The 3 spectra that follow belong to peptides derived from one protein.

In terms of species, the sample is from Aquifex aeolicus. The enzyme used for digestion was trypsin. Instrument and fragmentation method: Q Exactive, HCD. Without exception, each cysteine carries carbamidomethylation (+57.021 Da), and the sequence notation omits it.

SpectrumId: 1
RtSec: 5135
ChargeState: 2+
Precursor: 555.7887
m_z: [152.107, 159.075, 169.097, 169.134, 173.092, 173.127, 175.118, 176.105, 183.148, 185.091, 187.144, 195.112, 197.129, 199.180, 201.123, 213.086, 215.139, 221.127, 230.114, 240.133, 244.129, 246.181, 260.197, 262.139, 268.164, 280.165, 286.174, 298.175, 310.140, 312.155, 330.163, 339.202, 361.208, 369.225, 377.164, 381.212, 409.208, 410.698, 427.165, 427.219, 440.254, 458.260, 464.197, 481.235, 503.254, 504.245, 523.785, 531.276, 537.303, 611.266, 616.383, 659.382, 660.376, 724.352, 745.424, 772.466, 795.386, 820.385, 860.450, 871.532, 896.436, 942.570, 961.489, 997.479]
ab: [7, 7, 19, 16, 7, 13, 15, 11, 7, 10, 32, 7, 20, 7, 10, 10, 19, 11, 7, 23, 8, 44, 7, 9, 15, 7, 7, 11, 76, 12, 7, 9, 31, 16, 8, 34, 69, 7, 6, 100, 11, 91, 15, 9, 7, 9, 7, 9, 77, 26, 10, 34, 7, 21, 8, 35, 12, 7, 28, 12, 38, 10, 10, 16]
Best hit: LTTALFSDKD
Confidence: 99%
Fragment matches:
- 187.144: a2
- 197.129: b2-H2O
- 215.139: b2
- 244.129: y2-H2O
- 262.139: y2
- 298.175: b3-H2O
- 377.164: y3
- 464.197: y4
- 611.266: y5
- 724.352: y6
- 795.386: y7
- 896.436: y8
- 997.479: y9

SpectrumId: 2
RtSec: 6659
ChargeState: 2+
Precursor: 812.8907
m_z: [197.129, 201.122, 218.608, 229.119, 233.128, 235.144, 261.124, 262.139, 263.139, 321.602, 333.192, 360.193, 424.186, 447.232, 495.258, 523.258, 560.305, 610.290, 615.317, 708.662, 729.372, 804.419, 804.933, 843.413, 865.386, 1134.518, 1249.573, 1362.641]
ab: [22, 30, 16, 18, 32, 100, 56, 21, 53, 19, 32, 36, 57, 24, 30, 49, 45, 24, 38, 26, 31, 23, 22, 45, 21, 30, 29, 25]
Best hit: VYLDQYNNPANWK
Confidence: 99%
Fragment matches:
- 201.122: internal-LD-CO
- 229.119: internal-LD
- 235.144: a2
- 263.139: b2
- 333.192: y2
- 447.232: y3
- 615.317: y5
- 729.372: y6
- 843.413: y7
- 1134.518: y9
- 1249.573: y10
- 1362.641: y11

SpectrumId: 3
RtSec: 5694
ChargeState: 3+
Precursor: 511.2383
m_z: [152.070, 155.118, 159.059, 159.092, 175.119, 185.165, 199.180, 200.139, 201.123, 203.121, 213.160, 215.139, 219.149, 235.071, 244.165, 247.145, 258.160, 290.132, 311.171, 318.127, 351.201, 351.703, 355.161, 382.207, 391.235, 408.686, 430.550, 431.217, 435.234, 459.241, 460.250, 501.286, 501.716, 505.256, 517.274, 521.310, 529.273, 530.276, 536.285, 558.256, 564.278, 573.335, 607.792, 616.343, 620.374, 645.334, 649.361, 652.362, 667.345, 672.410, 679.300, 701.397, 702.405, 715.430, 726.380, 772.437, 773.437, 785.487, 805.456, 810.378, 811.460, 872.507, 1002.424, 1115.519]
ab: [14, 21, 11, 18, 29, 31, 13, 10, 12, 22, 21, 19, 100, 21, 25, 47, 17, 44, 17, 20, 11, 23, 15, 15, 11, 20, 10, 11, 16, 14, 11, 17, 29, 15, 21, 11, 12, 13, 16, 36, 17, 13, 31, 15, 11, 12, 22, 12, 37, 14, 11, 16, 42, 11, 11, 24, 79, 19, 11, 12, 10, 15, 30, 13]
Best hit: MWVLGEHDEPYR
Confidence: 99%
Fragment matches:
- 159.092: Imm-W
- 175.119: y1
- 290.132: a2
- 318.127: b2
- 408.686: y6^2
- 435.234: y3
- 501.716: y8^2
- 530.276: b4
- 558.256: y9^2
- 564.278: y4
- 607.792: y10^2
- 679.300: y5
- 1002.424: y8
- 1115.519: y9

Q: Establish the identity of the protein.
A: Cysteine synthase (cysM, O67507).

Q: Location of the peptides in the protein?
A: MWVLGEHDEPYR (8-19), VYLDQYNNPANWK (162-174), LTTALFSDKD (318-327).

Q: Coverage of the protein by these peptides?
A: 35 of 327 residues covered (11%).